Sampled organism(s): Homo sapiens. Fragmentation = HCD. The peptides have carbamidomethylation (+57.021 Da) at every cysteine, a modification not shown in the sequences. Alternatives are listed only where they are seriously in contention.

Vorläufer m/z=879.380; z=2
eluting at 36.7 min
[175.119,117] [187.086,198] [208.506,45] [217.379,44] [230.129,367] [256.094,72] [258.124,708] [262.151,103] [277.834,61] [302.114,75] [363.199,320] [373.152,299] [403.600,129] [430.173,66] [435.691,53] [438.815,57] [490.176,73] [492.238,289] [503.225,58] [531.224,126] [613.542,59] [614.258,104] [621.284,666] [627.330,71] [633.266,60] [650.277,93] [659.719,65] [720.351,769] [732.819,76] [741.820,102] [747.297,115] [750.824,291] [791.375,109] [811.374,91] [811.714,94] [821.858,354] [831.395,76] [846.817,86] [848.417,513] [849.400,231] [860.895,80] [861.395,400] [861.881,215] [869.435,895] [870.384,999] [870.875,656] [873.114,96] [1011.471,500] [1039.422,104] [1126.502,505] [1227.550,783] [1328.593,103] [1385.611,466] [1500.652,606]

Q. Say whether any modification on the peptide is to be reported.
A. No modification to report.

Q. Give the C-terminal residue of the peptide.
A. R (arginine).

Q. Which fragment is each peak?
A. y1 at 175.12, a2 at 230.13, b2 at 258.12, y2 at 262.15, int. WD at 302.11, y3 at 363.20, b3 at 373.15, b4 at 430.17, y4 at 492.24, a5 at 503.23, b5 at 531.22, b6-H2O at 614.26, y5 at 621.28, y6 at 720.35, y13-H2O++ at 741.82, b7 at 747.30, y13++ at 750.82, y7-NH3 at 831.40, y7 at 848.42, parent-H2O++ at 870.38, parent-NH3++ at 870.88, y8 at 1011.47, y9 at 1126.50, y10 at 1227.55, y11 at 1328.59, y12 at 1385.61, y13 at 1500.65

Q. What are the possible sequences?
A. AWDGTTDYQVEETSR
Confidence: very strong, 99%